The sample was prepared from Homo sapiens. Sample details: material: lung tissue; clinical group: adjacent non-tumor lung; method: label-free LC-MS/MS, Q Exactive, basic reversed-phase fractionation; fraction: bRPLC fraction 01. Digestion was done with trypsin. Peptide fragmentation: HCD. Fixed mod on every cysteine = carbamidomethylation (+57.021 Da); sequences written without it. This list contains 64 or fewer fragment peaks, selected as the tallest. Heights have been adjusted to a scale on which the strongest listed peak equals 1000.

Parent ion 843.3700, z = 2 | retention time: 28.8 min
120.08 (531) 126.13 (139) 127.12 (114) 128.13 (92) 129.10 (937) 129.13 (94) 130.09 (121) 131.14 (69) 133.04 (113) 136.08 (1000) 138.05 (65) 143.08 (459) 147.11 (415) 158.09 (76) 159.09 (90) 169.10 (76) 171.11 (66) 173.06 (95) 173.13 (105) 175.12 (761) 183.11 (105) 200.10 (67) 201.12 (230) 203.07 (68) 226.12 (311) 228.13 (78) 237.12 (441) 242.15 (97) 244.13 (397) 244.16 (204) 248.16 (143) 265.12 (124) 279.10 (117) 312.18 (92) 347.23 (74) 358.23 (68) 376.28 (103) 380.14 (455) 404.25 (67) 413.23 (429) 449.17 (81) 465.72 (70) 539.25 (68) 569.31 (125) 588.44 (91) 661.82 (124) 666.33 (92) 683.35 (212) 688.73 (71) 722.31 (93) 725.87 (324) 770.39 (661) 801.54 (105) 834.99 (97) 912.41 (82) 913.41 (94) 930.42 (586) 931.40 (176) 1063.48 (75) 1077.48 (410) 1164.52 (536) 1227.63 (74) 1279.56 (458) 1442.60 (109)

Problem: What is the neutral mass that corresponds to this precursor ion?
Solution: Evaluating 2 × (m/z − 1.00728) gives 1684.725 Da.

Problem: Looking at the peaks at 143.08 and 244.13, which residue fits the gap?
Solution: Difference 101.05, in line with threonine (T) (residue mass 101.05).

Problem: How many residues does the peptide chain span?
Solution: It contains 14 residues.

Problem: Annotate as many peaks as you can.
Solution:
175.12 y1
312.18 y2
413.23 y3
569.31 y5
683.35 y6
770.39 y7
930.42 y8
465.72 y8(2+)
1077.48 y9
539.25 y9(2+)
1164.52 y10
1279.56 y11
1442.60 y12
143.08 b1
244.13 b2
158.09 y1-17
666.33 y6-17
912.41 y8-18
913.41 y8-17
226.12 b2-18
173.13 int VT-28
183.11 int VT-18
201.12 int VT
203.07 int DS
237.12 int TY-28
265.12 int TY
279.10 int YD
380.14 int TYD
120.08 immonium F
133.04 immonium C(cam)
136.08 immonium Y

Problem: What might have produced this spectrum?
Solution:
- [+43.0058]-VTYDSFCSNGVTHR (99%)

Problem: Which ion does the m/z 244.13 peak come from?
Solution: The peak at m/z 244.13 is assigned to b2, which represents the first 2 residues (VT), charge 1+.

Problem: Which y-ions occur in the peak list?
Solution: y1, y2, y3, y5, y6, y7, y8, y9, y10, y11 and y12.